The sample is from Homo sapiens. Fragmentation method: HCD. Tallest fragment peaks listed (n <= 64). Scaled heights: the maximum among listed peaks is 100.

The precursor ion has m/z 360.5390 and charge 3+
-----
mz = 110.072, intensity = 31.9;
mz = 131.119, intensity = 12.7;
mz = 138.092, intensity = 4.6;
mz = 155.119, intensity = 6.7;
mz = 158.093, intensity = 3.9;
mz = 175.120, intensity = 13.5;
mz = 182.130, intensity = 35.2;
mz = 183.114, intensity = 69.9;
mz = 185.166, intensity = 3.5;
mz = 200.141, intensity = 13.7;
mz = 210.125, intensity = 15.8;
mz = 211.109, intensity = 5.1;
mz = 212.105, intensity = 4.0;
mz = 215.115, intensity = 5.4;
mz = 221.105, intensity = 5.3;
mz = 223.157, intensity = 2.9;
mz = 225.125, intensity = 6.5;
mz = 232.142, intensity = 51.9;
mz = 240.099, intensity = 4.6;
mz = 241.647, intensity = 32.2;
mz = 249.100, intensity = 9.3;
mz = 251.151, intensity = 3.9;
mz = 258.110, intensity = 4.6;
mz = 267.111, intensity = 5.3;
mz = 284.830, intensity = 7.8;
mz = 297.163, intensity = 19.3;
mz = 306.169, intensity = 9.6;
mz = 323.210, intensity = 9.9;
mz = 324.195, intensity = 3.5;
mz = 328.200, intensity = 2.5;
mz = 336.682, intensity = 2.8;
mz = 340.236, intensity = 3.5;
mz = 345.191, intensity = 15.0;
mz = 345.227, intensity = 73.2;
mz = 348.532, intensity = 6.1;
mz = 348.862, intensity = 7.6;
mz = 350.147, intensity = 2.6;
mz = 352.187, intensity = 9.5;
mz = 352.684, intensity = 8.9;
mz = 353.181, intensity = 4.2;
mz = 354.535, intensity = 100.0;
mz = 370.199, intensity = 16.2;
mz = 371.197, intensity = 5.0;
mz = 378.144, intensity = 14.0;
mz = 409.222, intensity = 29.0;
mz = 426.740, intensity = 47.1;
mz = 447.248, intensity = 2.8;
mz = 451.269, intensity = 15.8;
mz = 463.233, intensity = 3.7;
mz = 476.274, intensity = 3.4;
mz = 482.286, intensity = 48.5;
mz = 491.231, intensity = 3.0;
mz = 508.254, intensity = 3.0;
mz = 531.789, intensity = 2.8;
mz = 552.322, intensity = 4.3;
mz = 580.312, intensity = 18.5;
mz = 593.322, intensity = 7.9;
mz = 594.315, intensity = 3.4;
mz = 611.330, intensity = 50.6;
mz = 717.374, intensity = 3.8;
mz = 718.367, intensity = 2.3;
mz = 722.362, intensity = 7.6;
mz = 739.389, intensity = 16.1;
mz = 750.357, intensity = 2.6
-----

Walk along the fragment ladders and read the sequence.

Given a precursor m/z of 360.5390 and a charge of 3+, the neutral mass equals 1078.595 Da.

y ions, from the C-terminus, starting at water plus a proton (19.018):
y1 175.120: +156.102 = R
y2 232.142: +57.022 = G
y3 345.227: +113.085 = L/I
y4 482.286: +137.059 = H
y5 611.330: +129.044 = E
y6 739.389: +128.059 = Q
Subtract the last y ion from the whole peptide (MH+): 340.21 = an unresolved gap

So far the sequence reads [340.21 Da]QEHLGR, with masses in place of the unread parts. Each L may be isoleucine.

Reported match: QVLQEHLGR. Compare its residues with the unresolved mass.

Gap 340.21 -> QVL (340.211)
The whole peptide comes to 1078.588 Da, against 1078.595 measured.

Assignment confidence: 99%
Ion assignments:
m/z 175.120: y1
m/z 232.142: y2
m/z 345.227: y3
m/z 482.286: y4
m/z 241.647: y4++
m/z 611.330: y5
m/z 306.169: y5++
m/z 739.389: y6
m/z 370.199: y6++
m/z 426.740: y7++
m/z 284.830: y7+++
m/z 476.274: y8++
m/z 158.093: y1-NH3
m/z 215.115: y2-NH3
m/z 328.200: y3-NH3
m/z 593.322: y5-H2O
m/z 297.163: y5-H2O++
m/z 722.362: y6-NH3
m/z 210.125: b2-H2O
m/z 211.109: b2-NH3
m/z 323.210: b3-H2O
m/z 324.195: b3-NH3
m/z 451.269: b4-H2O
m/z 580.312: b5-H2O
m/z 717.374: b6-H2O
m/z 200.141: a2
m/z 354.535: precursor-H2O+++
m/z 223.157: int(HL-CO)
m/z 240.099: int(QE-H2O)
m/z 249.100: int(EH-H2O)
m/z 251.151: int(HL)
m/z 258.110: int(QE)
m/z 267.111: int(EH)
m/z 371.197: int(LQE)
m/z 508.254: int(LQEH)
m/z 110.072: immonium H